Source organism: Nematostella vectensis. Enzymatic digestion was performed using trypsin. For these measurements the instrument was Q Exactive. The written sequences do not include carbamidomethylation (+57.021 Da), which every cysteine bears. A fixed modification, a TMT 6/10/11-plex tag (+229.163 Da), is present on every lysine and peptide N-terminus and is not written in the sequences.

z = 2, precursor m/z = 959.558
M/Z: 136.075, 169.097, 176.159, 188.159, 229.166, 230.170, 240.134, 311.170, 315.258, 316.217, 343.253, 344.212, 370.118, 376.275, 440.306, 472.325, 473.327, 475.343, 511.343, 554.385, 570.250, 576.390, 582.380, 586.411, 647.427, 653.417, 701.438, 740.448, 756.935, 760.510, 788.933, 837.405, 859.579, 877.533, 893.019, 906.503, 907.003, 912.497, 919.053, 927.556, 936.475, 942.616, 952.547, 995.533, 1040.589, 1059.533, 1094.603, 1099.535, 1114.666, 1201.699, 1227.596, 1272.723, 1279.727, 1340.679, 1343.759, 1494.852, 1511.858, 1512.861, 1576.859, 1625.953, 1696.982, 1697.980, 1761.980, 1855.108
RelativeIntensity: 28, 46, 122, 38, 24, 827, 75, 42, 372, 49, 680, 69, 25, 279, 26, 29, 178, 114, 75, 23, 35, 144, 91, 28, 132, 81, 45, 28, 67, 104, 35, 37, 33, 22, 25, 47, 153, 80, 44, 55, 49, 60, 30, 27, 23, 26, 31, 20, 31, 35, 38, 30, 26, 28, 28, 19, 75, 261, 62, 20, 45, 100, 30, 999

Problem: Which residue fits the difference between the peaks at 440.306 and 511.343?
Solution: The gap comes to 71.037. The residue that fits is alanine (A), residue mass 71.037.

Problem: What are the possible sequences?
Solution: LPAAASGDM(ox)VLATVK (confident)

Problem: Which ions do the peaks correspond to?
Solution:
* 230.170 = intact tag
* 343.253 = b1
* 315.258 = a1
* 376.275 = y1
* 576.390 = y3
* 647.427 = y4
* 475.343 = y2
* 760.510 = y5
* 582.380 = b4
* 653.417 = b5
* 912.497 = b8
* 511.343 = b3
* 1511.858 = y14-CH4SO
* 240.134 = PAA internal
* 942.616 = y7-CH4SO
* 927.556 = prec-CH4SO++
* 311.170 = PAAA internal
* 1201.699 = y10-CH4SO
* 859.579 = y6
* 1094.603 = b10-CH4SO
* 1114.666 = y9-CH4SO
* 740.448 = b6
* 995.533 = b9-CH4SO
* 440.306 = b2
* 1059.533 = b9
* 554.385 = a4

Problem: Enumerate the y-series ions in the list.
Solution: y1, y2, y3, y4, y5 and y6.